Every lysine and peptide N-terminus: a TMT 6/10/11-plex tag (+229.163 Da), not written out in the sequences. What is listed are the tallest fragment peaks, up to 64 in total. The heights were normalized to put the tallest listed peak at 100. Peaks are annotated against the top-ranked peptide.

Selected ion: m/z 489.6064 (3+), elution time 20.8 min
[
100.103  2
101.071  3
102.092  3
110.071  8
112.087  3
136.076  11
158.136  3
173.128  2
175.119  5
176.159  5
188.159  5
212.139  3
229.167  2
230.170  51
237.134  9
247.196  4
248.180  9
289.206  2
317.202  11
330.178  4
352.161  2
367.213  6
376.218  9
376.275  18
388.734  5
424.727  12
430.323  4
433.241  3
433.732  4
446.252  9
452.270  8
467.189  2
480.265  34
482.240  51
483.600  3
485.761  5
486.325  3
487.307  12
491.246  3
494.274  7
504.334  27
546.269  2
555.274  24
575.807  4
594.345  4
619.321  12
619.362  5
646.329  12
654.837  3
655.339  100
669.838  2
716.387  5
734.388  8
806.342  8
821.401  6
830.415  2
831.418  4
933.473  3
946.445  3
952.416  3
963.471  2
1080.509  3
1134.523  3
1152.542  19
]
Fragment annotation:
  482.240 b6^2+
  230.170 intact tag
  480.265 b2
  504.334 y2
  376.275 y1
  424.727 b5^2+
  487.307 y2-NH3
  317.202 b1
  136.076 Y immonium
  734.388 y4
  452.270 a2
  494.274 y6^2+
  367.213 b4^2+
  485.761 y6-NH3^2+
  619.362 y3
  716.387 b4-NH3
  575.807 y7^2+
  831.418 b5-NH3
  112.087 R-NH3 immonium
  946.445 b6-NH3
  483.600 parent-H2O^3+
  101.071 Q immonium
  486.325 y2-H2O
  963.471 b6
  289.206 a1
  546.269 b7^2+
Suggested sequence: SYPRDDQK (firm, 99%)
Modifications: only the fixed ones | Error: +2.9 ppm | Backbone bonds with an ion: 6 of 7 | Protein: Dolichyl-phosphate-mannose--protein mannosyltransferase, putative (PF3D7_1010700, Q8IJT8) | Residues: 191-198 | Residues the ladder does not order: P3-R4

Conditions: Origin (species): Plasmodium falciparum. Sample conditions: material: schizont-infected erythrocytes; genotype: PfAIP-2xFKBP-GFP with mCherry-FRB-BirA* ligase; extract: streptavidin enrichment of biotinylated proteins; method: TMT labelling, nanoLC-MS/MS Q Exactive Plus, positive DDA; mixed samples: rapalog-treated and untreated. Digestion protease: trypsin.